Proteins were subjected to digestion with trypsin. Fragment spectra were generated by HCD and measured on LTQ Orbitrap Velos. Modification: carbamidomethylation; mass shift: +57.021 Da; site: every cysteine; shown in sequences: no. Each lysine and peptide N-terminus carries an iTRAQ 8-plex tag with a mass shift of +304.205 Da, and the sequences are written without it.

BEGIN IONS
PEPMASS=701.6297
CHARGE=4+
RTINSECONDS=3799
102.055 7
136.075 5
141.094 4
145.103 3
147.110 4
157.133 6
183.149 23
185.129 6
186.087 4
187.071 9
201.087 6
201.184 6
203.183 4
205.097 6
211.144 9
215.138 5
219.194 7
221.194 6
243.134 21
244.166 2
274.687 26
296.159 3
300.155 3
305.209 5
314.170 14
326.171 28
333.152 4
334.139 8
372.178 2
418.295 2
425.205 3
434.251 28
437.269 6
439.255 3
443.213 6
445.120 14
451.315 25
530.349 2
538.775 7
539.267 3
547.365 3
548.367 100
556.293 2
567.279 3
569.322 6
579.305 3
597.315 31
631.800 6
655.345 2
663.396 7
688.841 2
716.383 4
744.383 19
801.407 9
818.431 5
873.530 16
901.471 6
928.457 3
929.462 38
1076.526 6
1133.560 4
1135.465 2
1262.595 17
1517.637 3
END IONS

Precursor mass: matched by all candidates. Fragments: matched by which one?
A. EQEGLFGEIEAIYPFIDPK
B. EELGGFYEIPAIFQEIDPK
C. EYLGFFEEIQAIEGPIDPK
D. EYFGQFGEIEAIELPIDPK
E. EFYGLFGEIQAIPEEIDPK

D. b and y ions matched in the spectrum: 5 for A, 5 for B, 8 for C, 14 for D and 7 for E.

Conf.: near certain
Peak annotations: {"102.055": "E immonium", "136.075": "Y immonium", "157.133": "internal AI-CO", "183.149": "internal LP-CO", "185.129": "internal AI", "186.087": "internal GQ", "187.071": "internal GE", "201.087": "internal EA", "205.097": "internal FG", "211.144": "internal LP", "215.138": "internal EI-CO", "243.134": "internal EI", "274.687": "y(2) 2+", "296.159": "internal IEA-H2O", "300.155": "internal GEI", "305.209": "intact tag", "314.170": "internal IEA", "326.171": "internal PID", "333.152": "internal FGQ", "334.139": "internal FGE", "372.178": "internal EIE", "434.251": "b(1)", "437.269": "y(5) 2+", "439.255": "internal LPID", "443.213": "internal EIEA", "451.315": "y(1)", "530.349": "y(2)-H2O", "548.367": "y(2)", "569.322": "a(2)", "579.305": "b(2)-H2O", "597.315": "b(2)", "663.396": "y(3)", "716.383": "a(3)", "744.383": "b(3)", "801.407": "b(4)", "873.530": "y(5)", "901.471": "a(5)", "929.462": "b(5)", "1076.526": "b(6)", "1133.560": "b(7)", "1262.595": "b(8)"}